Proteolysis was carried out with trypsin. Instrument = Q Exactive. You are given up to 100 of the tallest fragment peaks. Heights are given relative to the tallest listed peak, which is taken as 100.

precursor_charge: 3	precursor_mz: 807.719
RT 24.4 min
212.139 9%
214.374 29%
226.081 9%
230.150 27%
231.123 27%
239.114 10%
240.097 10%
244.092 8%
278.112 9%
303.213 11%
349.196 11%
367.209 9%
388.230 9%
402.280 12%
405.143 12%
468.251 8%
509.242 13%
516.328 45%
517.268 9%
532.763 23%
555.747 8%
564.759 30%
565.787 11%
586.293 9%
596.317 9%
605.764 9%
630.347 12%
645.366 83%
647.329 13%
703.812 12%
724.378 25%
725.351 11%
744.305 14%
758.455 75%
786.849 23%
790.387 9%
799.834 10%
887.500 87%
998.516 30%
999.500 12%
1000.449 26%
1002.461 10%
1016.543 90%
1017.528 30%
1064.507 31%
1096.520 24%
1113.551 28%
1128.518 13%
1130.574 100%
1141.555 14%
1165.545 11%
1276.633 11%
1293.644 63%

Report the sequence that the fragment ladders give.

Precursor m/z 807.719 at 3+ works out to 2420.135 Da neutral mass.

Here is the y series, read from the C-terminus and starting from water plus a proton (19.018):
y2 303.213: +284.195 = a gap that may be K + R (this step gives no order)
y3 402.280: +99.067 = V
y4 516.328: +114.048 = N
y5 645.366: +129.038 = E
y6 758.455: +113.089 = L/I
y7 887.500: +129.045 = E
y8 1016.543: +129.043 = E
y9 1130.574: +114.031 = N
y10 1293.644: +163.070 = Y
Step from the final y ion to the whole peptide (MH+): 1127.50 = an open gap

Here is the b series, read from the N-terminus and starting from a proton (1.007):
b2 230.150: +229.143 = a gap that may be K + T (this step gives no order)
b3 367.209: +137.059 = H
b4 468.251: +101.042 = T
b5 596.317: +128.066 = Q
b6 724.378: +128.061 = Q
b8 1000.449: +276.071 = a gap that may be E + M(+15.99) (this step gives no order)
b9 1128.518: +128.069 = Q

Reading, N- to C-terminus: [gap 229.143]HTQQ[gap 276.071]QYNEELENV[gap 284.195] (unresolved stretches are given as masses). Leu and Ile weigh the same, so both are written L.

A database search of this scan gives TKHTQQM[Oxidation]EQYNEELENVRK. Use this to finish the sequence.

229.143 Da is TK, whose residues add up to 229.143.
276.071 Da is M[Oxidation]E, whose residues add up to 276.078.
284.195 Da is RK, whose residues add up to 284.196.
The peptide's calculated mass is 2420.139 Da.

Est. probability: 0.99
Fragment matches: b2-H2O (212.139), internal NE-H2O (226.081), b2 (230.150), internal HT (239.114), internal NE (244.092), internal YN (278.112), y2 (303.213), b3-H2O (349.196), b3 (367.209), y3 (402.280), internal QM[Oxidation]E (405.143), b4 (468.251), y4 (516.328), b9-H2O^2 (555.747), b9^2 (564.759), y9^2 (565.787), b5 (596.317), y5 (645.366), y10^2 (647.329), b6 (724.378), y6 (758.455), y7 (887.500), y8-H2O (998.516), y8-NH3 (999.500), b8 (1000.449), y8 (1016.543), y17-CH4SO^2 (1064.507), y17^2 (1096.520), y9-NH3 (1113.551), b9 (1128.518), y9 (1130.574), y10-NH3 (1276.633), y10 (1293.644)